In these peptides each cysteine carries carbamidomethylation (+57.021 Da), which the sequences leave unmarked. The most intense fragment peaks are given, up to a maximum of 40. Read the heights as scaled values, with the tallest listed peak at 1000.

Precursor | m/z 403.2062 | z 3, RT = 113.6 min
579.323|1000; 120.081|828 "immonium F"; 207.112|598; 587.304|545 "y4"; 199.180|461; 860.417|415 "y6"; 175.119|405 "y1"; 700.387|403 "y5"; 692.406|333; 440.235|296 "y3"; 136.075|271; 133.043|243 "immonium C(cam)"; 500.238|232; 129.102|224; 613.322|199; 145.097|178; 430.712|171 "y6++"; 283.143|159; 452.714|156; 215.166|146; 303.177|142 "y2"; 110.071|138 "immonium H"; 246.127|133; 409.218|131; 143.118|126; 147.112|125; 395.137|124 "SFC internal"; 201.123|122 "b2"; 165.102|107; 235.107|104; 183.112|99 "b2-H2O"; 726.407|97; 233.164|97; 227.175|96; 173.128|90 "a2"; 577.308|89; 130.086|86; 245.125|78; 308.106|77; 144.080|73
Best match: ISFCLFHQR (prob. 99%)
Modifications: only the fixed ones; Elemental formula: C55H82N16O13S; Precursor mass error: -0.0 ppm; Backbone bonds with an ion: 7 of 8

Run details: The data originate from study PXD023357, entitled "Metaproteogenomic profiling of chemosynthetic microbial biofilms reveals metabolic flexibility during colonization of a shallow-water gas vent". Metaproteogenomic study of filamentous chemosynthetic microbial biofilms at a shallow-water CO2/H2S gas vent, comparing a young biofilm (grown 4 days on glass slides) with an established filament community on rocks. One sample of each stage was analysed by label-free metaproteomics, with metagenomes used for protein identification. Conditions of this sample: organism: microbial mat metagenome (Epsilon- and Gammaproteobacteria); material: filamentous microbial biofilm; setting: shallow-water marine gas vent, about 3 m depth; extract: total protein, Laemmli buffer and urea, in-gel trypsin digest; method: label-free nanoLC-MS/MS, C18, Q Exactive HF, data-dependent acquisition. Enzyme: trypsin.